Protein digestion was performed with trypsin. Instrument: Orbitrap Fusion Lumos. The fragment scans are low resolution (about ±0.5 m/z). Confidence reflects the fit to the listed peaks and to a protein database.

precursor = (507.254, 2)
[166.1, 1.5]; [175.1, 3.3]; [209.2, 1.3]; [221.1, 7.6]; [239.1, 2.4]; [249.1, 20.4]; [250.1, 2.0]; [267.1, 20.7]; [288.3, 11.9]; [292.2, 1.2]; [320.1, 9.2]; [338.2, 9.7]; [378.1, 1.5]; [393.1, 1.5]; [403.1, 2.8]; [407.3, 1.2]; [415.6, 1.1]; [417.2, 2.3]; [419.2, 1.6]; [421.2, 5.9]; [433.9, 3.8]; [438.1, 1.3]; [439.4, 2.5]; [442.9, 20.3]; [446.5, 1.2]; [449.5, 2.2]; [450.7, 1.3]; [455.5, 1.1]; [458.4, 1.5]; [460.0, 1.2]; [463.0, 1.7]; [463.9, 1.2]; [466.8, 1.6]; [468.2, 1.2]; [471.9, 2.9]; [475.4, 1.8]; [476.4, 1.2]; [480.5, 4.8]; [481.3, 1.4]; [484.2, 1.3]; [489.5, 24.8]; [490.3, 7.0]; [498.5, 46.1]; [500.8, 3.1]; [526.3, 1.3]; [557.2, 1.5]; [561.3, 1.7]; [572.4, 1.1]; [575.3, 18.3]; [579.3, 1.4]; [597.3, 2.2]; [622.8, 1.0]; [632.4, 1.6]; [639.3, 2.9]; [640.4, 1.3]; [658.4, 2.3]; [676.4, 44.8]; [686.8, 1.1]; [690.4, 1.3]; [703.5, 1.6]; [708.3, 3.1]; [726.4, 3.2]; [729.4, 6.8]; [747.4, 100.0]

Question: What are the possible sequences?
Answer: EHATSAEIR, 99%

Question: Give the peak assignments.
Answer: 175.1: y1+; 239.1: a2+; 249.1: b2-H2O+; 267.1: b2+; 288.3: y2+ or y5++; 320.1: b3-H2O+; 338.2: b3+; 417.2: y3+; 421.2: b4-H2O+; 442.9: y8++; 498.5: parent-H2O++; 575.3: y5+; 597.3: b6+; 658.4: y6-H2O+; 676.4: y6+; 708.3: b7-H2O+; 726.4: b7+; 729.4: y7-H2O+; 747.4: y7+

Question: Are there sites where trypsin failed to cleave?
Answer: The peptide contains none.